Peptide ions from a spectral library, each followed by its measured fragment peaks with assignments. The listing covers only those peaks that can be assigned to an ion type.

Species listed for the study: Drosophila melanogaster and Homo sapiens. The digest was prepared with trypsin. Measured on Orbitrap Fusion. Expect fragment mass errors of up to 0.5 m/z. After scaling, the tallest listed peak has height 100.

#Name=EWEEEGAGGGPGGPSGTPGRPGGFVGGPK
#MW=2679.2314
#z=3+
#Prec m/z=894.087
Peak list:
• {129.0, 20} [y1-H2O]
• {130.1, 23} [y1-NH3]
• {288.0, 31} [a2]
• {301.2, 21} [y3]
• {316.1, 15} [b2]
• {358.2, 29} [y4]
• {563.5, 20} [y12++]
• {574.2, 16} [b4]
• {641.2, 22} [y23+++]
• {734.7, 26} [y16++]
• {763.4, 42} [y17++]
• {831.3, 18} [b7]
• {840.0, 45} [y19++]
• {868.7, 34} [y20++]
• {897.4, 59} [y21++]
• {925.6, 100} [y22++]
• {961.2, 33} [y23++]
• {989.7, 49} [y24++]
• {1125.4, 15} [y12]
Estimated confidence: 99%

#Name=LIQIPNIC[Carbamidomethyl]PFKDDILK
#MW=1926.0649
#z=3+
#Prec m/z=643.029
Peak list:
• {120.1, 37} [imm(F)]
• {129.1, 86} [y1-H2O]
• {147.1, 23} [y1]
• {187.1, 16} [y3++]
• {199.1, 79} [a2]
• {227.1, 28} [b2]
• {242.1, 22} [y2-H2O]
• {260.1, 12} [y2]
• {355.2, 32} [b3]
• {487.4, 12} [y12+++]
• {516.4, 12} [b9-H2O++]
• {730.5, 100} [y12++]
• {787.2, 22} [y13++]
• {851.1, 16} [y14++]
• {975.5, 16} [y8]
Estimated confidence: 99%

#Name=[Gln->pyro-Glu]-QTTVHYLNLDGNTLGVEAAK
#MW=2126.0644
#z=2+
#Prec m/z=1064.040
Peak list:
• {110.2, 23} [imm(H)]
• {129.1, 46} [y1-H2O]
• {147.1, 27} [y1]
• {218.1, 28} [y2]
• {289.2, 42} [y3]
• {400.2, 23} [y4-H2O]
• {418.2, 46} [y4]
• {550.2, 100} [b5]
• {574.3, 61} [y6]
• {685.4, 23} [a6]
• {687.3, 21} [y7]
• {713.2, 95} [b6]
• {714.3, 46} [b6 13C]
• {720.9, 34} [b13++]
• {806.0, 20} [b15++]
• {826.3, 46} [b7]
• {827.2, 24} [b7 13C]
• {858.1, 70} [y16++]
• {940.3, 23} [b8]
• {959.3, 41} [y10]
• {1053.4, 23} [b9]
• {1168.4, 45} [b10]
• {1169.4, 18} [b10 13C]
Estimated confidence: 99%

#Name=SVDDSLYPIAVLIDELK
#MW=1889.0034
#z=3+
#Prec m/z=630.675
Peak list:
• {136.0, 60} [imm(Y)]
• {147.0, 10} [y1]
• {159.1, 100} [a2]
• {187.0, 29} [b2]
• {260.1, 12} [y2]
• {371.1, 9} [y3-H2O]
• {389.1, 9} [y3]
• {451.2, 6} [y8++]
• {504.2, 35} [y4]
• {505.3, 6} [y4 13C]
• {555.9, 22} [y10++]
• {599.1, 17} [b6-H2O]
• {617.2, 65} [b6 or y5]
• {637.3, 9} [y11++ or b12++]
• {730.3, 46} [y6]
• {731.3, 27} [y6 13C]
• {762.1, 12} [b7-H2O]
• {780.3, 17} [b7]
• {829.3, 38} [y7]
• {830.3, 14} [y7 13C]
• {900.4, 69} [y8]
• {901.4, 27} [y8 13C]
• {1013.4, 12} [y9]
• {1110.5, 41} [y10]
• {1111.5, 24} [y10 13C]
Estimated confidence: 99%

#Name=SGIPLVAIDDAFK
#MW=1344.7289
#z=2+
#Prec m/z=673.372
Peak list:
• {120.1, 47} [imm(F)]
• {147.1, 24} [y1]
• {258.1, 13} [b3]
• {294.2, 17} [y2]
• {365.2, 13} [y3]
• {544.6, 63} [y10++]
• {595.1, 27} [y5]
• {596.2, 14} [y5 13C]
• {601.3, 14} [y11++]
• {708.2, 26} [y6]
• {779.3, 77} [y7]
• {780.3, 29} [y7 13C]
• {878.3, 100} [y8]
• {879.3, 44} [y8 13C]
• {973.4, 14} [y9-H2O]
• {991.4, 31} [y9]
• {992.4, 21} [y9 13C]
• {1088.5, 89} [y10]
• {1089.5, 41} [y10 13C]
Estimated confidence: 99%